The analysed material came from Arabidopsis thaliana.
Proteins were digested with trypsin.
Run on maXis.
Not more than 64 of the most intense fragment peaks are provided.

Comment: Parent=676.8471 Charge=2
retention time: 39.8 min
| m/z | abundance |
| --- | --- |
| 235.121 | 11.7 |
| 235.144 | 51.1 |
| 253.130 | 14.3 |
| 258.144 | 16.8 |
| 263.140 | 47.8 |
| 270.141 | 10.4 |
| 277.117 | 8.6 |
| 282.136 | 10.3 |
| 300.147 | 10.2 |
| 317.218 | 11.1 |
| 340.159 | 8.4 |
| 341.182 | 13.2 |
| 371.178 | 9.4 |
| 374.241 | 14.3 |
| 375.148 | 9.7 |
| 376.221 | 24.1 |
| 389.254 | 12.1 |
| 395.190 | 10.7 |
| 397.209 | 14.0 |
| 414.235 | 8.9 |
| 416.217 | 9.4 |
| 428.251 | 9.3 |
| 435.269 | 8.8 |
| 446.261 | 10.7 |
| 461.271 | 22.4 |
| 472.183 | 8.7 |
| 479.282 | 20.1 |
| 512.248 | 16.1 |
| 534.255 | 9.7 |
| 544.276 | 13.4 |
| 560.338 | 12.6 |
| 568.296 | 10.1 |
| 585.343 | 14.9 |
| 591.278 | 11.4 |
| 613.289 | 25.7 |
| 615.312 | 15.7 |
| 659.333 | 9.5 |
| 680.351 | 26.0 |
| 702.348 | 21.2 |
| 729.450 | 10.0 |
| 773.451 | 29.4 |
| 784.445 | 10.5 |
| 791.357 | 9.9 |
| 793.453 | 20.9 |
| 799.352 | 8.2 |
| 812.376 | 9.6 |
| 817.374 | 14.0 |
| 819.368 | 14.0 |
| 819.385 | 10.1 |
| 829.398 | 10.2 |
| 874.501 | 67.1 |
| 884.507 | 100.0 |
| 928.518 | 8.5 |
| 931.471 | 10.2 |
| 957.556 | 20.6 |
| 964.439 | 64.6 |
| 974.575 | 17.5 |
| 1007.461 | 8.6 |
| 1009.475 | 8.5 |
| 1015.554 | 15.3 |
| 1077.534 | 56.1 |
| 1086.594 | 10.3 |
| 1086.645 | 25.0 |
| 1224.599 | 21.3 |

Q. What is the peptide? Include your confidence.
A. KFIFDSAFSYK [0.99]

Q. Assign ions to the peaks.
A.
397.209 → y3
544.276 → y4
615.312 → y5
702.348 → y6
817.374 → y7
964.439 → y8
1077.534 → y9
1224.599 → y10
389.254 → b3
799.352 → y7-H2O